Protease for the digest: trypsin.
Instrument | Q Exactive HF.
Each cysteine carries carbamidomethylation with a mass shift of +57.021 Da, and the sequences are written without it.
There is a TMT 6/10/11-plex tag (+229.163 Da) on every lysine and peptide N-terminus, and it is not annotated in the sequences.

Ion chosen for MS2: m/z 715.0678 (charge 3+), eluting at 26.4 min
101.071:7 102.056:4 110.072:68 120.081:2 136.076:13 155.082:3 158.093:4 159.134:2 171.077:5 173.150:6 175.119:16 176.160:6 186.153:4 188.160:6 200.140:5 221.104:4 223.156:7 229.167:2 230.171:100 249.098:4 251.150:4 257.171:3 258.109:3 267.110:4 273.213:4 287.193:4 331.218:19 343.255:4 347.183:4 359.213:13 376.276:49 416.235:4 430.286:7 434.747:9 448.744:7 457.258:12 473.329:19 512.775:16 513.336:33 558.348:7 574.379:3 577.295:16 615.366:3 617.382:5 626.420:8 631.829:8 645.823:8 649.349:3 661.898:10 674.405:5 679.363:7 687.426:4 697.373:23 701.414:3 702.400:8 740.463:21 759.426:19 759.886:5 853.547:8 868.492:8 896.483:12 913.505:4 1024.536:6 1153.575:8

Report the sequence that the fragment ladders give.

The uncharged mass of the precursor at m/z 715.0678 (3+) is 2142.182 Da.

From a start of water plus a proton (19.018), the y ions read from the C-terminal end:
y1 376.276: +357.258 = K(+229.16)
y2 513.336: +137.060 = H
y3 626.420: +113.084 = L/I
y4 740.463: +114.043 = N
y5 853.547: +113.084 = L/I
Step from the final y ion to the whole peptide (MH+): 1289.64 = an open gap

b series, N-terminal residue first, counted from a proton (1.007):
b1 331.218: +330.211 = T with the terminal +229.16
b2 430.286: +99.068 = V
b3 558.348: +128.062 = Q
b4 615.366: +57.018 = G
b5 702.400: +87.034 = S
b6 759.426: +57.026 = G
b7 896.483: +137.057 = H
b8 1024.536: +128.053 = Q
b9 1153.575: +129.039 = E

The complement of y 853.547 lies 137.07 from b 1153.575: H

The peptide TVQGSGHQEHINIHK is the match, with a theoretical mass of 2142.170 Da. Caveat: nothing in these steps tells L from I.

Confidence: very strong, 99%
Fragment assignments: 101.071 imm. Q, 102.056 imm. E, 110.072 imm. H, 223.156 internal HI-CO, 230.171 intact tag, 249.098 internal EH-H2O, 251.150 internal HI, 257.171 y2++, 258.109 internal QE, 267.110 internal EH, 331.218 b1, 376.276 y1, 430.286 b2, 448.744 b7++, 512.775 b8++, 513.336 y2, 558.348 b3, 577.295 b9++, 615.366 b4, 626.420 y3, 645.823 b10++, 674.405 a5, 702.400 b5, 740.463 y4, 759.426 b6, 853.547 y5, 896.483 b7, 1024.536 b8, 1153.575 b9